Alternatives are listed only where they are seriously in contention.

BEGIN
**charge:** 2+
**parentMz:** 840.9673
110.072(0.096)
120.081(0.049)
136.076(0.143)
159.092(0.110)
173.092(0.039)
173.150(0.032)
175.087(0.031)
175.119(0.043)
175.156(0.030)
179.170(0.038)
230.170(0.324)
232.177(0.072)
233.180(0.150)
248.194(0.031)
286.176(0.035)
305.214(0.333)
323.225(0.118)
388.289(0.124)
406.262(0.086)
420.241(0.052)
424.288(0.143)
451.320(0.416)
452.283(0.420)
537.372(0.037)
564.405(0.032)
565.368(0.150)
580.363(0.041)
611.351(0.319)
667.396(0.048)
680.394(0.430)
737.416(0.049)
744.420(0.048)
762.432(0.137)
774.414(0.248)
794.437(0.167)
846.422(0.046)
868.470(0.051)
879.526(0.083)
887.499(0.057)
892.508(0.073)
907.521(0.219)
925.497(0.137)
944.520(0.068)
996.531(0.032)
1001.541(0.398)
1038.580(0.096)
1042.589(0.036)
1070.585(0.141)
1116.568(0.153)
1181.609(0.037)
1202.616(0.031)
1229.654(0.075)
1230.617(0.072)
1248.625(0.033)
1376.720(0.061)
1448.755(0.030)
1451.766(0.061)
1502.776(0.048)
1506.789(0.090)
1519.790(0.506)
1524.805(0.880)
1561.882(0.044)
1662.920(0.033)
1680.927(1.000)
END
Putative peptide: (+304.21)-FIDGGLYC(+57.02)K(+304.21)
Confidence: high, 99%
Molecular formula: C65[13C]14H123N13[15N]4O20S; Precursor mass error: -0.1 ppm; Explained intensity: 57%; Protein match: 1,4-alpha-glucan-branching enzyme-like isoform X1 (LOC103052779, A0A9F2R7C5); Residues the ladder does not order: none
Peak assignments:
451.320: y1
611.351: y2
774.414: y3
887.499: y4
944.520: y5
1001.541: y6
1116.568: y7
1229.654: y8
452.283: b1
565.368: b2
680.394: b3
737.416: b4
794.437: b5
907.521: b6
1070.585: b7
1230.617: b8
424.288: a1
537.372: a2
879.526: a6
1042.589: a7
1202.616: a8
1680.927: p
120.081: imm. F
136.076: imm. Y
305.214: tag ion

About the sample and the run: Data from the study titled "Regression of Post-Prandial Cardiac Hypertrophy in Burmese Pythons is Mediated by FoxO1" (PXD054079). The origin of the sample is Python bivittatus. Recorded for this sample: material: heart ventricle tissue; mixed: pooled feeding timepoints (TMT multiplex). enzyme=trypsin. Instrument: Q Exactive HF-X. The peak lists were processed by MaxQuant, which moves fragments of known charge to their 1+ m/z.